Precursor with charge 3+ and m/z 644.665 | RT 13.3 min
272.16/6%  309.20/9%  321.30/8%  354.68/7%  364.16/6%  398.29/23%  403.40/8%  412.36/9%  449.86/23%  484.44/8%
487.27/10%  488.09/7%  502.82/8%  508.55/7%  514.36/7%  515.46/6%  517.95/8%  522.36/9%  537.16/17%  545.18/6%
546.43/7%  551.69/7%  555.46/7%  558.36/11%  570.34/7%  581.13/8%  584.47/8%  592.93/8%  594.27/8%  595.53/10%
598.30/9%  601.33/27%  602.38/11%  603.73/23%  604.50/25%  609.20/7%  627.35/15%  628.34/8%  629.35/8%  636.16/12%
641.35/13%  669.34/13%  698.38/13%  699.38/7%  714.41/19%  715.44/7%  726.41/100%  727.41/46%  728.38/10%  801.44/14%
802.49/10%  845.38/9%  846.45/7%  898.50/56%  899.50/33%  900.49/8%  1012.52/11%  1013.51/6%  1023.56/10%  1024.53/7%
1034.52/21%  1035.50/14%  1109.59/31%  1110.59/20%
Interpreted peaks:
m/z 272.16: y2 +PR
m/z 487.27: y5 +GSA
m/z 601.33: y6 +N
m/z 714.41: y7 +L
m/z 801.44: y8 +S
m/z 898.50: y9 +P
m/z 449.86: y9(2+)
m/z 1012.52: y10 +N
m/z 1109.59: y11 +P
m/z 555.46: y11(2+)
m/z 603.73: y12(2+) +P
m/z 598.30: b7
m/z 669.34: b8 +A
m/z 726.41: b9 +G
m/z 412.36: b10(2+) +P
m/z 1034.52: b12 +PN
m/z 517.95: b12(2+)
m/z 546.43: y11-H2O(2+)
m/z 403.40: b10-H2O(2+)
m/z 570.34: a7
m/z 641.35: a8
m/z 698.38: a9
m/z 602.38: y6 M+1
m/z 715.44: y7 M+1
m/z 727.41: b9 M+1
m/z 899.50: y9 M+1
m/z 1013.51: y10 M+1
m/z 1035.50: b12 M+1
m/z 1110.59: y11 M+1
Proposed peptide: ARQAGGGAGPPNPSLNGSAPR
How sure: near certain, 99%
Mods: none; Chemical formula: C79H130N30O27; Share of listed intensity explained: 63%; Backbone bonds with an ion: 11 of 20; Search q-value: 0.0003; Neutral mass: 1930.973 Da

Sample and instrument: The origin of the sample is Mus musculus. The sample: material: pancreatic cancer cells; genotype: wild type (parental); extract: cell surface biotinylation enrichment. Digestion of the proteins employed trypsin. Recorded with HCD fragmentation (instrument: Orbitrap Fusion Lumos). Low-resolution MS/MS; allow 0.5 m/z on fragment masses.